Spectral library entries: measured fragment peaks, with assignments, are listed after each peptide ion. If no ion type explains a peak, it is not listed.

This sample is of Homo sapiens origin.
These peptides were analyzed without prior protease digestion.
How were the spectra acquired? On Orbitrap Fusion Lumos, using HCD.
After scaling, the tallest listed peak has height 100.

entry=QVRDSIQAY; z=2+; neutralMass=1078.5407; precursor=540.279
mass/charge	Height	ion
136.0758	48	imm(Y)
182.0812	98	y1
253.1182	44	y2
363.1667	9	y3-H2O
405.2165	40	b7-H2O²⁺
414.2224	16	b7²⁺
440.7353	10	b8-H2O²⁺
531.2697	9	prec-H2O²⁺
569.2673	11	b5-NH3
586.2938	26	b5
671.3882	19	a6
681.3696	9	b6-H2O
682.3527	22	b6-NH3
699.3793	85	b6
799.4433	18	a7
810.4110	15	b7-NH3
827.4385	100	b7
870.4839	17	a8
881.4491	13	b8-NH3
898.4727	37	b8
//
Match probability: 0.99

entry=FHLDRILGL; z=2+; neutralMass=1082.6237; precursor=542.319
mass/charge	Height	ion
110.0714	13	imm(H)
120.0809	34	imm(F)
132.1020	11	y1
189.1231	5	y2
257.1400	15	a2
285.1346	44	b2
448.2607	8	b7²⁺
468.7847	44	y8²⁺
571.3929	5	y5
686.4205	22	y6
799.5037	100	y7
//
Match probability: 0.99

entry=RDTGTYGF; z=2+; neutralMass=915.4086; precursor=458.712
mass/charge	Height	ion
120.0809	65	imm(F)
136.0758	60	imm(Y)
166.0863	100	y1
193.0972	3	int YG-CO
205.0971	3	y2-H2O
221.0922	8	int YG
223.1078	61	y2
255.1090	2	b2-NH3
257.1240	2	b5-H2O²⁺
272.1356	5	b2
386.1712	3	y3
430.2047	8	b4
503.2576	19	a5
513.2419	27	b5-H2O
531.2524	70	b5
666.3211	88	a6
676.3046	6	b6-H2O
694.3160	54	b6
723.3427	34	a7
733.3263	5	b7-H2O
734.3122	4	b7-NH3
751.3376	83	b7
//
Match probability: 0.99

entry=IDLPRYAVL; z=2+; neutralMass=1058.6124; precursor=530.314
mass/charge	Height	ion
132.1020	27	y1
136.0758	10	imm(Y)
201.1234	30	a2
207.1128	5	int YA-CO
229.1183	38	b2
231.1703	8	y2
235.1076	4	int YA
342.2018	4	b3
415.2317	5	b7²⁺
488.2622	5	int PRYA
587.3309	10	int PRYAV
595.3577	3	b5
621.3715	5	y5
718.4252	100	y6
758.4202	5	b6
801.4620	10	a7
811.4441	4	b7-H2O
829.4573	59	b7
831.5098	48	y7
900.5312	20	a8
928.5256	48	b8
946.5359	54	y8
//
Match probability: 0.99

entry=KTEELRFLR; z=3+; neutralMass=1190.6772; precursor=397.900
mass/charge	Height	ion
112.0871	1	imm(R-NH3)
120.0810	2	imm(F)
158.0925	2	y1-NH3
175.1191	13	y1
203.1026	6	int TE-CO
213.0871	2	int TE-H2O
231.0976	6	int TE
288.2032	2	y2
352.7320	23	y5²⁺
360.1400	2	int TEE
391.8968	1	prec-H2O³⁺
392.2245	6	prec-NH3³⁺
408.2473	1	y6-H2O²⁺
417.2534	10	y6²⁺
435.2718	6	y3
472.7697	3	y7-H2O²⁺
481.7747	19	y7²⁺
523.2935	5	y8-H2O²⁺
532.2985	100	y8²⁺
574.3466	5	y4-NH3
687.4305	5	y5-NH3
816.4736	10	y6-NH3
945.5154	2	y7-NH3
//
Match probability: 0.99